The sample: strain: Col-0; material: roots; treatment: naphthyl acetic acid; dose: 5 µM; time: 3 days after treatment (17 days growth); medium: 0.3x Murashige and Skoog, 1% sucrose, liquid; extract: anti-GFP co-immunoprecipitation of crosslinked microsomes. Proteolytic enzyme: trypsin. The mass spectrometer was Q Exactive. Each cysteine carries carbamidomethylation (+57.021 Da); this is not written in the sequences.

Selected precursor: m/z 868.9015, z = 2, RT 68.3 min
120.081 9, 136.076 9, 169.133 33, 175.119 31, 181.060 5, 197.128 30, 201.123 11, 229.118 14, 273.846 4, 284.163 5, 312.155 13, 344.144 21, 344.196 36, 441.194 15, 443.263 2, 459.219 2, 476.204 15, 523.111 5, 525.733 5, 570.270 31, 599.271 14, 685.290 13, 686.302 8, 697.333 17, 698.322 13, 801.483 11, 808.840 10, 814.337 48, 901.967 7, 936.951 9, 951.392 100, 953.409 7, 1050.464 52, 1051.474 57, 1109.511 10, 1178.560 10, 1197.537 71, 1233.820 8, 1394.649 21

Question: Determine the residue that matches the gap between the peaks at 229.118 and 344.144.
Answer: A gap of 115.026 fits aspartate (D), residue mass 115.027.

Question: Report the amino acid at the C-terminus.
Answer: It is arginine (R).

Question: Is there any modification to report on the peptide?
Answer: No modifications to list.

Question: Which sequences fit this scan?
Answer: VEDPVFVHEDTYMR
Confidence: 0.99

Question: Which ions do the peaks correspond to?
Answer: 951.392 y7; 1197.537 y9; 1051.474 y8 iso1; 1050.464 y8; 814.337 y6; 344.196 int. PVF; 169.133 int. PV-CO; 570.270 y4; 175.119 y1; 197.128 int. PV; 344.144 b3; 697.333 y11++; 476.204 y7++; 441.194 b4; 229.118 b2; 599.271 y9++; 312.155 int. DPV; 685.290 y5; 201.123 a2; 136.076 immonium Y; 120.081 immonium F; 525.733 y8++; 443.263 int. PVFV; 459.219 int. DPVF

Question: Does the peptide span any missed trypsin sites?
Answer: No site was missed.

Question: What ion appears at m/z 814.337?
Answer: That peak, m/z 814.337, is y6: the last 6 residues (EDTYMR), charge 1+.